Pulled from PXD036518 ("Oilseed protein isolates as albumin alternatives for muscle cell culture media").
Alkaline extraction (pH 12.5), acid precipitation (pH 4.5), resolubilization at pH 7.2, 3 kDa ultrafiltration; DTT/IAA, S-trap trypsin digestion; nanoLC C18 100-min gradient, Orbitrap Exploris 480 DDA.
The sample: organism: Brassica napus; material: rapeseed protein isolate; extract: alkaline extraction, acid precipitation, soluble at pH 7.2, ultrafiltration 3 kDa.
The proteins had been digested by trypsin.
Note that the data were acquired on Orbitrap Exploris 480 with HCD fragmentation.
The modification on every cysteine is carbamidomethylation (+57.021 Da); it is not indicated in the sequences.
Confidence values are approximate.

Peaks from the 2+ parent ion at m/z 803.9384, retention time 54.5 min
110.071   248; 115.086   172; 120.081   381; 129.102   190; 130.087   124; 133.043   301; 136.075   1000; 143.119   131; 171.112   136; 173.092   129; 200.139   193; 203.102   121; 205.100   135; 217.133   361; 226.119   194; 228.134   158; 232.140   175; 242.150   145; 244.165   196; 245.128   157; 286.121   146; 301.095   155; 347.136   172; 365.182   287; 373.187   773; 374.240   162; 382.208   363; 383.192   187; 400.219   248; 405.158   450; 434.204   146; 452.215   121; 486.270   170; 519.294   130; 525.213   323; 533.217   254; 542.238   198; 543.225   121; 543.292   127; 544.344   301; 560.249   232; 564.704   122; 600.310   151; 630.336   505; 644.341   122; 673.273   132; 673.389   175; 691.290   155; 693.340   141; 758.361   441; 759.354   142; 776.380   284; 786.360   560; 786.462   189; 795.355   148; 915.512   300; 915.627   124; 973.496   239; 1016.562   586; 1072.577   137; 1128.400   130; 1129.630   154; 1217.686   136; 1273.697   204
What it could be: {"IGYGSITELEGIQVK": "99%"}
Mods: none | Chemical formula: C72H119N17O24 | Monoisotopic mass: 1605.8614 Da | Share of listed intensity explained: 30% | Backbone bonds with an ion: 9 of 14 | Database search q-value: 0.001 | Measured neutral mass: 1605.862 Da
Assigned peaks:
129.102,y1-18
130.087,y1-17
136.075,imm. Y
143.119,a2
171.112,b2
373.187,b4-18
374.240,y3
544.344,y5
673.389,y6
786.462,y7
915.512,y8
1016.562,y9
1129.630,y10
1273.697,y12